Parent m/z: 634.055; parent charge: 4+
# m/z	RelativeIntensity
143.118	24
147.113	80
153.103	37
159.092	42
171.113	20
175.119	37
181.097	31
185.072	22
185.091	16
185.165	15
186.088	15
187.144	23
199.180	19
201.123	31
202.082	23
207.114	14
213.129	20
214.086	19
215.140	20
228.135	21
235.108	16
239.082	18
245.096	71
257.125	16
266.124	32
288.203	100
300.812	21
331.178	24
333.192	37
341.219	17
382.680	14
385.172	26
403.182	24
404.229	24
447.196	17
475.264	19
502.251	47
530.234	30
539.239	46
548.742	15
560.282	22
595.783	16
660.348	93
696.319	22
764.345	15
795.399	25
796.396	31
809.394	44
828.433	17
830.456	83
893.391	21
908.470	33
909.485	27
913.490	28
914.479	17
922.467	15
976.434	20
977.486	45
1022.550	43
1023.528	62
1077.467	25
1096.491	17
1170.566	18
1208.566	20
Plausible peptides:
#1 HQHVFDETTLNSFM[Oxidation]GLGQAAWK (0.99)
Modifications: oxidation on M14
Theoretical neutral mass: 2532.1856 Da
Intensity explained: 52%
Backbone bonds with an ion: 13 of 21
Protein match: Fumarylacetoacetase (Fah, P25093)
Location: 58-79
Protein's organism: Rattus norvegicus
Observed mass: 2532.191 Da
Fragment matches: internal GL-CO 143.118, y1 147.113, imm(W) 159.092, internal GL 171.113, internal GQ 186.088, internal TL-CO 187.144, internal NS 202.082, internal SF-CO 207.114, internal TL 215.140, internal LN 228.135, internal SF 235.108, internal GQA 257.125, b2 266.124, y2 333.192, b6(2+) 382.680, b3-H2O 385.172, b3 403.182, y3 404.229, b7(2+) 447.196, y4 475.264, b4 502.251, b9-H2O(2+) 539.239, b10-H2O(2+) 595.783, y6 660.348, b12-H2O(2+) 696.319, b6 764.345, y8 830.456, b7 893.391, y9-CH4SO 913.490, b8-H2O 976.434, y9 977.486, b9-H2O 1077.467, b10 1208.566

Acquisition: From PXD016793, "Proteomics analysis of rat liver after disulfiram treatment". The sample analysed here came from Rattus norvegicus. Liver homogenized in sodium deoxycholate buffer, reduced/alkylated (TCEP, chloroacetamide), trypsin digested, SDB-RPS StageTip cleanup; nanoLC C18 120 min gradient, Q Exactive HF-X DDA top20 HCD positive mode; MaxQuant LFQ. Digestion enzyme: trypsin. Precursor fragmentation: HCD.